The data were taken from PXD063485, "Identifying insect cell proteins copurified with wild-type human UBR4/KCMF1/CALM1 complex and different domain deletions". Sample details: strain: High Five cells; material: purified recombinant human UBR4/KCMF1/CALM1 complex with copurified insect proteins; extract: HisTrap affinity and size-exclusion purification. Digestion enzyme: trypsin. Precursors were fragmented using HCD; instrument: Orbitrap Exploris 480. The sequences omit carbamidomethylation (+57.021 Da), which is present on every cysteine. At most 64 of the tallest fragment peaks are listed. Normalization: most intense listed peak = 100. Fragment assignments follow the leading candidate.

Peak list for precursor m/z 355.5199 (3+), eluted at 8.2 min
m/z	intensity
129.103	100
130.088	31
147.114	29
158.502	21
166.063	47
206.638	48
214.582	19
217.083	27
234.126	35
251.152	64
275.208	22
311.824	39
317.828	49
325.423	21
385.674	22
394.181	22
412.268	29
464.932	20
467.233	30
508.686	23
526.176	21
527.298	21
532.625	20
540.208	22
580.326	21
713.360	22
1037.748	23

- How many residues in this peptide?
  Peptide length = 9 residues.

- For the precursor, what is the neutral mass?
  1063.538 Da, obtained as 3 × (m/z − 1.00728).

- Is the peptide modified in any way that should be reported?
  No, none to report.

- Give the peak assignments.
  129.103 → y(1)-H2O
251.152 → b(2)
317.828 → y(8)^3
206.638 → y(3)^2
130.088 → y(1)-NH3
467.233 → b(4)
147.114 → y(1)
412.268 → y(3)
275.208 → y(2)
713.360 → y(6)
527.298 → y(4)
580.326 → y(5)-H2O

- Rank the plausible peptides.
  IHTDADHKK
Estimated confidence: high, 99%